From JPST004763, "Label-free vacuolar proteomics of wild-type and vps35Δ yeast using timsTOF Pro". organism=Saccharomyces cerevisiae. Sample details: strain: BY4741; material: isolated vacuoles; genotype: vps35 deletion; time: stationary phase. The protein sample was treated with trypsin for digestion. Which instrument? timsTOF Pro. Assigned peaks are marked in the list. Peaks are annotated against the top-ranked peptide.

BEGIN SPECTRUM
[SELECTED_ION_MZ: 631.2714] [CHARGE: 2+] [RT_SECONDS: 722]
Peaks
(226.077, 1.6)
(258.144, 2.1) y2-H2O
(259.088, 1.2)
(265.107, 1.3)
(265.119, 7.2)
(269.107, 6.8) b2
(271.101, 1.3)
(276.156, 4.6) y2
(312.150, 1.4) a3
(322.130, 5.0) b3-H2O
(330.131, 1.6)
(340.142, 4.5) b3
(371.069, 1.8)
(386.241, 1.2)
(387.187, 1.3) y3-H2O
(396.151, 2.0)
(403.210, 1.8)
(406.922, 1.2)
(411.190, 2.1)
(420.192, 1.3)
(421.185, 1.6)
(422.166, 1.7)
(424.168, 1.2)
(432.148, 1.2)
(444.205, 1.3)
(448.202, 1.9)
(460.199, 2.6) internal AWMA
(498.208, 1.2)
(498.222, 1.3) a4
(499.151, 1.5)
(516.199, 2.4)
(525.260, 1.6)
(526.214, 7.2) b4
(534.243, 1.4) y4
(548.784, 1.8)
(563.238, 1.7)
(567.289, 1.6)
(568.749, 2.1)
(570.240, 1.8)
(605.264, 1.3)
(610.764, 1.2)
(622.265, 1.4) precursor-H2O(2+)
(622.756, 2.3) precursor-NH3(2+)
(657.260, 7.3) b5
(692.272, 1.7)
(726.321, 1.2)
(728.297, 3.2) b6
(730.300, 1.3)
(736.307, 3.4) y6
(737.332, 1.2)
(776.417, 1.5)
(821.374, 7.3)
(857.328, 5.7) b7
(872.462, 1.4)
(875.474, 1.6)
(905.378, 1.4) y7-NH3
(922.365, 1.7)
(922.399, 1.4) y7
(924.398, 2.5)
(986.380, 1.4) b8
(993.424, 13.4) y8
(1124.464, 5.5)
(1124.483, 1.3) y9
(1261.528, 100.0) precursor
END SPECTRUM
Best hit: HMAWMAEEEK
Estimated probability: 99%
Modifications: none | Precursor error: +1.2 ppm | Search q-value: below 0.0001 | Source protein: Mannan polymerase II complex ANP1 subunit (ANP1, P32629) | Location: 365-374 | Organism: Saccharomyces cerevisiae | Precursor neutral mass: 1260.528 Da